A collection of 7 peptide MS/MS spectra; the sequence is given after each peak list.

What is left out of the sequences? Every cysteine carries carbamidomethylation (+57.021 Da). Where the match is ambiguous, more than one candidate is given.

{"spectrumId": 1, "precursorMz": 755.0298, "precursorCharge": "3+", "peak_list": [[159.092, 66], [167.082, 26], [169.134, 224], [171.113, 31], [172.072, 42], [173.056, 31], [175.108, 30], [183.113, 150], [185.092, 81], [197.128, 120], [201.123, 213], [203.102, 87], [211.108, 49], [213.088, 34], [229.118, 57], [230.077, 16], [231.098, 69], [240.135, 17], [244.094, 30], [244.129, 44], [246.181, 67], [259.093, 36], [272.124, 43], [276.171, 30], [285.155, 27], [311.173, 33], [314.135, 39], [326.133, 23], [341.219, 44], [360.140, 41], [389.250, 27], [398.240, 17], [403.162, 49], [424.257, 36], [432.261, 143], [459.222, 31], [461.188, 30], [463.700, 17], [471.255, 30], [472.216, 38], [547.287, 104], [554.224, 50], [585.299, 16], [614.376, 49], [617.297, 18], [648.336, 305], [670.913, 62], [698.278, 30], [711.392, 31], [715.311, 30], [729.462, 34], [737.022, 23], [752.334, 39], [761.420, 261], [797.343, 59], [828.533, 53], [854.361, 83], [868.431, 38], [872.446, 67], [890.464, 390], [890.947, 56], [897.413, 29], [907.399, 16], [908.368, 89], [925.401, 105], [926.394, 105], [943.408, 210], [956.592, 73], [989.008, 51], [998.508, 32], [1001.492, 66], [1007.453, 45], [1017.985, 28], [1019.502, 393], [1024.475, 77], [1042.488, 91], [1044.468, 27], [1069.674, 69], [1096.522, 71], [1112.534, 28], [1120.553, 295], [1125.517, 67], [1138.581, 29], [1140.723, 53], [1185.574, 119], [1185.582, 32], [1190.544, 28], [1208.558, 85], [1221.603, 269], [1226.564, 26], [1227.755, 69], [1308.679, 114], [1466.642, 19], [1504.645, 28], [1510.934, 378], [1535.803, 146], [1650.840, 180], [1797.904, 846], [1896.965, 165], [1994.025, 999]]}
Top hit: EVDNNKDGAVTTEELTDWVK
Posterior probability: 0.99
Modifications: none; Theoretical neutral mass: 2262.0652 Da; Explained intensity: 41%; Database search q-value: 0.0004; Residues whose order the peaks leave open: E1-V2, D3-A9, V19-K20
Ions assigned:
m/z 1019.502: y8
m/z 890.464: y7
m/z 648.336: y5
m/z 1120.553: y9
m/z 1221.603: y10
m/z 761.420: y6
m/z 201.123: a2
m/z 943.408: b9
m/z 432.261: y3
m/z 926.394: b9-NH3
m/z 925.401: b9-H2O
m/z 547.287: y4
m/z 1042.488: b10
m/z 854.361: b8-H2O
m/z 1024.475: b10-H2O
m/z 246.181: y2
m/z 1125.517: b11-H2O
m/z 872.446: y7-H2O
m/z 1001.492: y8-H2O
m/z 159.092: imm. W
m/z 797.343: b7-H2O
m/z 229.118: b2
m/z 554.224: b5-H2O
m/z 211.108: b2-H2O
m/z 403.162: internal TDW
m/z 360.140: internal TEE
m/z 472.216: internal DNNK
m/z 461.188: internal TTEE
m/z 244.094: internal DGA
m/z 1017.985: y18 2+
m/z 1226.564: b12-H2O
m/z 326.133: b3-H2O
m/z 463.700: b9-NH3 2+
m/z 907.399: b17-H2O 2+

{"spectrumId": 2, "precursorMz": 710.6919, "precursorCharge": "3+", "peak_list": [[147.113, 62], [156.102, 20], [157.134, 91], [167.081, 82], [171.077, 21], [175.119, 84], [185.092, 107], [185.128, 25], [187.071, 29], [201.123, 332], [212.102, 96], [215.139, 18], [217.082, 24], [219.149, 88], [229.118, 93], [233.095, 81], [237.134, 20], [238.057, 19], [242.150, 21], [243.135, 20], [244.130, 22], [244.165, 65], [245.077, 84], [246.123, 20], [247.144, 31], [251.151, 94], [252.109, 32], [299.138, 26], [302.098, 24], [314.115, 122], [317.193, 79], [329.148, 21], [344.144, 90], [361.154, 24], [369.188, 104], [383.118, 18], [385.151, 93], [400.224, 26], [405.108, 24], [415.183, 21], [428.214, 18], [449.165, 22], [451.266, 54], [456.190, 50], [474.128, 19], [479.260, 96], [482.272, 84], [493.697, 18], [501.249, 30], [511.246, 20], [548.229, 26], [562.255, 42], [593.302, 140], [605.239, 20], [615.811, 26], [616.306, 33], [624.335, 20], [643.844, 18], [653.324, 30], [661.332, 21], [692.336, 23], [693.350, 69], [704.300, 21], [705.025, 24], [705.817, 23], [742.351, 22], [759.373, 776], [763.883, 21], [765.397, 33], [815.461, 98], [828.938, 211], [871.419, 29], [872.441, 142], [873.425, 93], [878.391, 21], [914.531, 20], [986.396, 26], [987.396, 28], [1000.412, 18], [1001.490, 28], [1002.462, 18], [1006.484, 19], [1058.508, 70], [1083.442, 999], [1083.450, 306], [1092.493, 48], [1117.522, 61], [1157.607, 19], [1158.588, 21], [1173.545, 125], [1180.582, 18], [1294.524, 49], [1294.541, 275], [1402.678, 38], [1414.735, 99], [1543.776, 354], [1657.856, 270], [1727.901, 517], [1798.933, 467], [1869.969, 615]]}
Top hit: EMAAALEQVRVENEKDAAR
Posterior probability: 0.99
Modifications: none; Theoretical neutral mass: 2129.0535 Da; Explained intensity: 31%; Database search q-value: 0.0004; Protein match: Septin-type G domain-containing protein (NEMVEDRAFT_v1g240575, A7RTI7); Residues whose order the peaks leave open: E1-M2, V9-D16
Ions assigned:
m/z 1869.969: y17
m/z 1727.901: y15
m/z 1798.933: y16
m/z 1543.776: y13
m/z 828.938: y14 2+
m/z 314.115: b3-H2O
m/z 1414.735: y12
m/z 385.151: b4-H2O
m/z 175.119: y1
m/z 233.095: a2
m/z 317.193: y3
m/z 456.190: b5-H2O
m/z 705.025: prec-NH3 3+
m/z 763.883: y13-NH3 2+
m/z 643.844: y11 2+

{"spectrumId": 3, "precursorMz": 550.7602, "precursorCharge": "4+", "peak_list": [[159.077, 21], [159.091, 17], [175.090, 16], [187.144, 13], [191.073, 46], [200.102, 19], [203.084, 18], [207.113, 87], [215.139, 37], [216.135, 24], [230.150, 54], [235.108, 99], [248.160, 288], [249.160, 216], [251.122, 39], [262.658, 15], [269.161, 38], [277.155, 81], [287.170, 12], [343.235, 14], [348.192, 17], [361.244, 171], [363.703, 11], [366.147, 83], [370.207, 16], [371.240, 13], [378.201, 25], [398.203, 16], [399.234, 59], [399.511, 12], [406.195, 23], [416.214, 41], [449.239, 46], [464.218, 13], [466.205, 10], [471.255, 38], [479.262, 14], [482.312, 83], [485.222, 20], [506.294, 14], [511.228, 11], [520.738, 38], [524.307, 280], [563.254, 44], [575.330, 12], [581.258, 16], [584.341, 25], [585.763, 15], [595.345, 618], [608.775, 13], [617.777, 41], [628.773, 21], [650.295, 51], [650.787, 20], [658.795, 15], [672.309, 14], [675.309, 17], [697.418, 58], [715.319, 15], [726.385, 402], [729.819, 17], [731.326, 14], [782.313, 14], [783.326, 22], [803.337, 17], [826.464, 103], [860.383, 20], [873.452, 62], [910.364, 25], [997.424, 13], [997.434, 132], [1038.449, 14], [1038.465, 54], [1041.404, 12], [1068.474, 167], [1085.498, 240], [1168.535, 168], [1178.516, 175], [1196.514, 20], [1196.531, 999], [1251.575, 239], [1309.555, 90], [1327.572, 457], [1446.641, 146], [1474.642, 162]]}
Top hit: ASKEEWEHAQMFMAYLTK
Posterior probability: 0.99
Modifications: none; Theoretical neutral mass: 2199.0129 Da; Explained intensity: 77%; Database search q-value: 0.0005; Protein match: Ferritin (NEMVEDRAFT_v1g123261, A7SM22); Residues whose order the peaks leave open: A1-S2, E5-E7, T17-K18
Ions assigned:
m/z 1196.531: b10
m/z 595.345: y5
m/z 1327.572: b11
m/z 726.385: y6
m/z 248.160: y2
m/z 524.307: y4
m/z 249.160: internal YL-CO
m/z 1178.516: b10-H2O
m/z 361.244: y3
m/z 1168.535: a10
m/z 1068.474: b9
m/z 1474.642: b12
m/z 1446.641: a12
m/z 997.434: b8
m/z 235.108: internal AY
m/z 1309.555: b11-H2O
m/z 207.113: internal AY-CO
m/z 366.147: internal MAY
m/z 277.155: internal YL
m/z 873.452: y7
m/z 230.150: y2-H2O
m/z 449.239: internal AYLT
m/z 416.214: b4
m/z 269.161: b3-H2O
m/z 215.139: internal LT
m/z 378.201: internal YLT
m/z 216.135: internal SK
m/z 159.077: b2
m/z 860.383: b7
m/z 200.102: internal AQ
m/z 203.084: internal MA
m/z 803.337: b13 2+
m/z 348.192: internal AYL
m/z 159.091: imm. W
m/z 398.203: b4-H2O
m/z 175.090: internal MA-CO
m/z 262.658: y4 2+
m/z 343.235: y3-H2O
m/z 506.294: y4-H2O
m/z 187.144: internal LT-CO
m/z 287.170: b3
m/z 466.205: internal EHAQ

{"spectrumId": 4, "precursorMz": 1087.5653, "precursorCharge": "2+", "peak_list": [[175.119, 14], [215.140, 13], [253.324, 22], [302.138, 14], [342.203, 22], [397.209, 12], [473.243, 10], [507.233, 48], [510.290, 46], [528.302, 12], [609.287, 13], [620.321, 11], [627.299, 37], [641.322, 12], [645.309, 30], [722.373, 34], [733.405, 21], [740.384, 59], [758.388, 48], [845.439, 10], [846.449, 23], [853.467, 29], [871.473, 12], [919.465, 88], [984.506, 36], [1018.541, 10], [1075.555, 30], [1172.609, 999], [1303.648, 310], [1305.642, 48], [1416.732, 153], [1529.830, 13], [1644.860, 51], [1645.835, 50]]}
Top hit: LTESVDLLMPGVGEIIGGSMR
Posterior probability: 0.99
Modifications: none; Theoretical neutral mass: 2173.1123 Da; Explained intensity: 87%; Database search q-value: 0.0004; Protein match: Asparagine--tRNA ligase, cytoplasmic (NEMVEDRAFT_v1g184858, A7S2H8); Residues whose order the peaks leave open: L1-T2, E3-V5, G13-E14, G17-M20
Ions assigned:
m/z 1172.609: y12
m/z 1303.648: y13
m/z 1416.732: y14
m/z 919.465: y9
m/z 740.384: b7-H2O
m/z 1644.860: y16
m/z 758.388: b7
m/z 507.233: y5
m/z 627.299: b6-H2O
m/z 984.506: b9-H2O
m/z 645.309: b6
m/z 1075.555: y11
m/z 853.467: b8-H2O
m/z 342.203: internal DLL
m/z 733.405: y7
m/z 175.119: y1
m/z 215.140: b2
m/z 1529.830: y15
m/z 871.473: b8
m/z 620.321: y6
m/z 1018.541: y10
m/z 473.243: internal DLLM

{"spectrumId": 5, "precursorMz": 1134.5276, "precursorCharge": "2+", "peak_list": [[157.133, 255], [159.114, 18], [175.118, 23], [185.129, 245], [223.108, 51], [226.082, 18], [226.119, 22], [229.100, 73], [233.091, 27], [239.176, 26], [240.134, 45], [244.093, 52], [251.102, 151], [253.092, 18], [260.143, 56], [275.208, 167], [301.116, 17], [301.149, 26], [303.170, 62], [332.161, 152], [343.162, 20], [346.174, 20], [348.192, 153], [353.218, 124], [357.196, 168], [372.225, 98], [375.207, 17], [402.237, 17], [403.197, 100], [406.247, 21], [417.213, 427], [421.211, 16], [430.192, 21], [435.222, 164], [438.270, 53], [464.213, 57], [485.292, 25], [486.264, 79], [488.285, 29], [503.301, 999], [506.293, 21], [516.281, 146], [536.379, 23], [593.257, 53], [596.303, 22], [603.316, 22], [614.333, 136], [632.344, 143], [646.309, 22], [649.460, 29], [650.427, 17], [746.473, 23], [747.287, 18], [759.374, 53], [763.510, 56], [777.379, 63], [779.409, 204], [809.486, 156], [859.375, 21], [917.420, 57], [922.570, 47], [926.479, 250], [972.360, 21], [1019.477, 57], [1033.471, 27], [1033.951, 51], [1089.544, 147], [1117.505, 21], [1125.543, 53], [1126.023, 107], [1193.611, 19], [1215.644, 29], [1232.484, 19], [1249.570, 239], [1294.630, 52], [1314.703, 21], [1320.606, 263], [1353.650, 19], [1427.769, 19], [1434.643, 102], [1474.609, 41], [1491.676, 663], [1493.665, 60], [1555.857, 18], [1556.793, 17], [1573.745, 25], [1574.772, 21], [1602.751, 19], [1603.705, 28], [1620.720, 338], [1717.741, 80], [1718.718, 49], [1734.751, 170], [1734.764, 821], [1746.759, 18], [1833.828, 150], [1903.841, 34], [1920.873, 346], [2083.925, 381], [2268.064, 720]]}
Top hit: AIYSVNEGNACYFFEPMKK
Posterior probability: 0.99
Modifications: only the fixed ones; Theoretical neutral mass: 2267.0391 Da; Explained intensity: 74%; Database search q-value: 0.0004; Protein match: Fructose-1,6-bisphosphatase isozyme 2 (NEMVEDRAFT_v1g172491, A7SNH7); Residues whose order the peaks leave open: A1-I2
Ions assigned:
m/z 503.301: y4
m/z 1734.764: y14
m/z 1491.676: y12
m/z 417.213: b4-H2O
m/z 2083.925: y17
m/z 1920.873: y16
m/z 1620.720: y13
m/z 1320.606: y10
m/z 157.133: a2
m/z 926.479: y7
m/z 185.129: b2
m/z 1249.570: y9
m/z 779.409: y6
m/z 357.196: internal PMK
m/z 275.208: y2
m/z 435.222: b4
m/z 348.192: b3
m/z 251.102: internal YS
m/z 1833.828: y15
m/z 1089.544: y8
m/z 516.281: b5-H2O
m/z 632.344: y5
m/z 614.333: y5-H2O
m/z 1126.023: prec-NH3 2+
m/z 1434.643: y11
m/z 1717.741: y14-NH3
m/z 229.100: internal PM
m/z 777.379: b7
m/z 464.213: internal YSVN
m/z 917.420: y15 2+
m/z 1019.477: b10
m/z 260.143: internal MK
m/z 759.374: b7-H2O
m/z 244.093: internal NE
m/z 223.108: internal YS-CO
m/z 1033.951: y17-NH3 2+
m/z 1903.841: y16-NH3
m/z 1603.705: y13-NH3
m/z 233.091: internal YS-H2O
m/z 1033.471: y17-H2O 2+
m/z 301.149: internal SVN
m/z 485.292: y4-H2O
m/z 859.375: y14-NH3 2+
m/z 406.247: y3
m/z 430.192: internal SVNE
m/z 343.162: internal VNE
m/z 226.082: internal NE-H2O
m/z 301.116: internal NEG

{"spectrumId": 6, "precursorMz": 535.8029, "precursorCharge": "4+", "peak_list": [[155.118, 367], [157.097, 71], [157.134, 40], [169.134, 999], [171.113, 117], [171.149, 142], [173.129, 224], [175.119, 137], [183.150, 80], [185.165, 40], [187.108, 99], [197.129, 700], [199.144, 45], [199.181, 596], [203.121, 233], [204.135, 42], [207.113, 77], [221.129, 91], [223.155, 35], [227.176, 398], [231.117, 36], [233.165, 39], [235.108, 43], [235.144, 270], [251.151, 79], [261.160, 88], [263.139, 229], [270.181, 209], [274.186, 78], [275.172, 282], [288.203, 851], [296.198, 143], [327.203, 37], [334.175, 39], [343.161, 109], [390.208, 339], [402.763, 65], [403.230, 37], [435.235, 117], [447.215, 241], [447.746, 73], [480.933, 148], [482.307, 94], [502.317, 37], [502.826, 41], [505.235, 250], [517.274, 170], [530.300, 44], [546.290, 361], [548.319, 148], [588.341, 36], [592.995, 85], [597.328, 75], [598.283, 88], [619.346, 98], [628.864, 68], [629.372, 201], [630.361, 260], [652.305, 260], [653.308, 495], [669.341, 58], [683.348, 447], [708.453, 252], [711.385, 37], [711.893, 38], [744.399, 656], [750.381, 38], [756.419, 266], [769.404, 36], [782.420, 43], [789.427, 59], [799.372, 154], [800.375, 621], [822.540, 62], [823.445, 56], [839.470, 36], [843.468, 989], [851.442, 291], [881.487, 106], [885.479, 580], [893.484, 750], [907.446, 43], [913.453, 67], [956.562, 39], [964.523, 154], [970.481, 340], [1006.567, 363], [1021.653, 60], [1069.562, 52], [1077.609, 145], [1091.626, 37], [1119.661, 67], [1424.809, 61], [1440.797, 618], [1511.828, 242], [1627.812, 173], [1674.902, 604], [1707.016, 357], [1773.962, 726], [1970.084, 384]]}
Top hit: GLPVVYAPSHIIPIHVGDAGK
Posterior probability: 0.98
Modifications: none; Theoretical neutral mass: 2139.1841 Da; Explained intensity: 33%; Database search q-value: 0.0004; Protein match: 5-aminolevulinate synthase (NEMVEDRAFT_v1g90289, A7RQQ4); Residues whose order the peaks leave open: G1-L2, P3-V4, P8-S9, P13-I14, G17-D18, G20-K21
Ions assigned:
m/z 893.484: y9
m/z 1773.962: y17
m/z 1440.797: y14
m/z 1674.902: y16
m/z 683.348: y7
m/z 1970.084: y19
m/z 1006.567: y10
m/z 546.290: y6
m/z 390.208: y8-NH3 2+
m/z 275.172: y3
m/z 756.419: y15 2+
m/z 1511.828: y15
m/z 447.215: y5
m/z 629.372: b6
m/z 548.319: internal PSHII
m/z 480.933: y14 3+
m/z 296.198: internal PVV
m/z 171.113: b2
m/z 435.235: internal PSHI
m/z 343.161: internal VGDA
m/z 187.108: y2-NH3
m/z 628.864: y12 2+
m/z 1119.661: y11
m/z 530.300: internal PVVYA
m/z 204.135: y2
m/z 334.175: internal VYA
m/z 711.893: y14-H2O 2+

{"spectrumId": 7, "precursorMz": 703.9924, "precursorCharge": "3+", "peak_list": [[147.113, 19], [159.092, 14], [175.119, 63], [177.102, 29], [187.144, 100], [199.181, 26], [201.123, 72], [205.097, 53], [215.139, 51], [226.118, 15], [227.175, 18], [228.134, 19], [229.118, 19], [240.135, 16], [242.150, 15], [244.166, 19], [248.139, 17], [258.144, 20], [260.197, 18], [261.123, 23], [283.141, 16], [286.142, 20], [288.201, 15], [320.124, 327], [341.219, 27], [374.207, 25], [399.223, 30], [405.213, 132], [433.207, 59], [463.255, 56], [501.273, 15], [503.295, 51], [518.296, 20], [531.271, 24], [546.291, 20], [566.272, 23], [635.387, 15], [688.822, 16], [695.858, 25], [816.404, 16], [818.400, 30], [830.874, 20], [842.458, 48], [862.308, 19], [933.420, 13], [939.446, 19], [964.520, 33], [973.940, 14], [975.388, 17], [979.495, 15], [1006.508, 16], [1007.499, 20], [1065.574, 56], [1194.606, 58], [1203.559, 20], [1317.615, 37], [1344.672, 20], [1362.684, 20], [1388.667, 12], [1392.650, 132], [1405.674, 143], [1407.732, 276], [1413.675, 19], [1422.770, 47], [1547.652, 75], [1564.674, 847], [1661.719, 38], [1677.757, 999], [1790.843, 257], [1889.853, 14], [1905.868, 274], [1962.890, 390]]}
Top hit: FGDILCSNNRDDAESLQR
Posterior probability: 0.99
Modifications: only the fixed ones; Theoretical neutral mass: 2108.9545 Da; Explained intensity: 70%; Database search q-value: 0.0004; Protein match: G domain-containing protein (NEMVEDRAFT_v1g240574, A7RTI6); Residues whose order the peaks leave open: C6-S7, N9-R10, D12-E14, S15-Q17
Ions assigned:
m/z 1677.757: y14
m/z 1564.674: y13
m/z 1962.890: y17
m/z 320.124: b3
m/z 1905.868: y16
m/z 1790.843: y15
m/z 405.213: a4
m/z 1547.652: y13-NH3
m/z 201.123: internal SL
m/z 175.119: y1
m/z 433.207: b4
m/z 205.097: b2
m/z 503.295: y4
m/z 1317.615: y11
m/z 399.223: internal GDIL
m/z 818.400: y7
m/z 177.102: a2
m/z 199.181: internal IL-CO
m/z 830.874: y14-NH3 2+
m/z 1203.559: y10
m/z 518.296: a5
m/z 546.291: b5
m/z 229.118: internal DI
m/z 227.175: internal IL
m/z 242.150: internal LQ
m/z 933.420: y8

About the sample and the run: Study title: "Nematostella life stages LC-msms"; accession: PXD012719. The biological source of the sample is Nematostella vectensis. Digestion protease: trypsin. The instrument used was Q Exactive. Processing: isotope clusters collapsed and converted to charge 1; other peaks left as measured.